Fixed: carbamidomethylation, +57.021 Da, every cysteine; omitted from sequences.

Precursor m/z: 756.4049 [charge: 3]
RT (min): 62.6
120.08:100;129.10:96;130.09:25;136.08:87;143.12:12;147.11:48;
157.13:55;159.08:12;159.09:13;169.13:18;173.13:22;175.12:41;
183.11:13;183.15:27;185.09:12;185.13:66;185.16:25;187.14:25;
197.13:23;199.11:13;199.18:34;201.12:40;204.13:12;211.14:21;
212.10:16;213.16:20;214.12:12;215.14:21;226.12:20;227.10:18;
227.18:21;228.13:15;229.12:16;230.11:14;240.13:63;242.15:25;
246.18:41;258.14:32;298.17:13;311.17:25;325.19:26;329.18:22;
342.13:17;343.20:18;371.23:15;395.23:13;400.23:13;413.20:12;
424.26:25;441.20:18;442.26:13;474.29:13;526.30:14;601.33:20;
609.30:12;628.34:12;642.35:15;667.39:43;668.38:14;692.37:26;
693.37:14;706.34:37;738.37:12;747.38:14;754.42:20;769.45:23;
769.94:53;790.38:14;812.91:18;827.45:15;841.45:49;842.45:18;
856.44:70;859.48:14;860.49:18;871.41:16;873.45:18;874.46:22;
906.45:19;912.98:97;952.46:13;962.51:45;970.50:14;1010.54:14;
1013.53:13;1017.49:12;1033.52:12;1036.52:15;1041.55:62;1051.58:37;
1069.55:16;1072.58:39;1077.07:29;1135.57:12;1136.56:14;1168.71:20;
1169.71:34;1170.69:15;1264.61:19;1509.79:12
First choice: LSEIGQQDVVFPISSPVAPAGR, firm
Modifications: none; Chemical formula: C101H163N27O32; Calculated monoisotopic mass: 2266.1957 Da; Explained intensity: 28%; Bonds covered: 12 of 21; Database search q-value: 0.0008; Observed mass: 2266.193 Da; Stretches of unproven order: L1-S2, E3-I4, G5-Q6, Q7-D8, P12-I13, P16-A18, P19-G21
Peaks accounted for: 120.08 F immonium | 912.98 y18++ | 240.13 int. APA | 1041.55 a10+ | 841.45 y9+ | 667.39 y7+ | 175.12 y1+ | 201.12 b2+ | 1051.58 y11+ | 173.13 a2+ | 226.12 int. PAG | 754.42 y8+ | 871.41 b8+ | 1069.55 b10+ | 970.50 b9+ | 526.30 y11++ | 298.17 int. PIS | 400.23 y4+ | 952.46 b9-H2O+ | 183.11 b2-H2O+ | 628.34 b6+ | 738.37 b7-H2O+
Probable co-eluting peptide: IAGTVLSDPELRPQWEVEVK (3+), giving 147.11 y1+ | 185.13 b2+ | 242.15 b3+ | 246.18 y2+ | 343.20 b4+ | 442.26 b5+ | 474.29 y4+

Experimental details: The proteins were cleaved with trypsin. Fragmentation method: HCD.